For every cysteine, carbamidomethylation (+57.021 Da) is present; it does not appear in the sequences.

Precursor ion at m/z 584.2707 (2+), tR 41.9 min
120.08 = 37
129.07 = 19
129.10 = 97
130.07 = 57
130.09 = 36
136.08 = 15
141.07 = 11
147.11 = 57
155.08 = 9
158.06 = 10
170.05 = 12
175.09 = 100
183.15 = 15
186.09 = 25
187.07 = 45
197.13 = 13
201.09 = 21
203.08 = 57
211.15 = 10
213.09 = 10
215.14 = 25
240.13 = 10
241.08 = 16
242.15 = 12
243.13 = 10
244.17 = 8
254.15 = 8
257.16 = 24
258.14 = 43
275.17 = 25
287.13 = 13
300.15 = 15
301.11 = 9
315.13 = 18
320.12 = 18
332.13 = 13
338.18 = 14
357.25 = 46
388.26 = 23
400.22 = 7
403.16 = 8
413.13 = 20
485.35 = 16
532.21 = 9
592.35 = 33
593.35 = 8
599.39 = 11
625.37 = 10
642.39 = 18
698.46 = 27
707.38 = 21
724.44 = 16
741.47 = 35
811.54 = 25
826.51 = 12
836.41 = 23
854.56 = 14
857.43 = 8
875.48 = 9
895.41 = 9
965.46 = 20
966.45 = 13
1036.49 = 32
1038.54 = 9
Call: MAEEDGFIQK
Confidence: 99%
Modified residues: none | Calculated monoisotopic mass: 1166.5278 Da | Error: -0.8 ppm | Matched intensity: 47% | Cleavages seen: 8 of 9 | Residues the ladder does not order: G6-F7
Labelled peaks:
a2 175.09
y1-H2O 129.10
b2 203.08
y1 147.11
y2-NH3 258.14
immonium F 120.08
y1-NH3 130.09
y5 592.35
y9 1036.49
y2 275.17
y2-H2O 257.16
y3 388.26
y7 836.41
y6 707.38
y8 965.46
internal DGF 320.12
b3 332.13

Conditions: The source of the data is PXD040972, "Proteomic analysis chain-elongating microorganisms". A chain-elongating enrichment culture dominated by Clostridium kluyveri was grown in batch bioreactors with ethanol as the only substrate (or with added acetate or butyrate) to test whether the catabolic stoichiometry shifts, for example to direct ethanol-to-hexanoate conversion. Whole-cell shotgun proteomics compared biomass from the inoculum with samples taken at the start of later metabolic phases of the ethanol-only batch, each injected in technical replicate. Sample details: organism: Clostridium kluyveri-dominated enrichment culture; material: cell pellet; medium: mineral medium. Digestion protease: trypsin. Fragmentation: HCD; instrument: Q Exactive.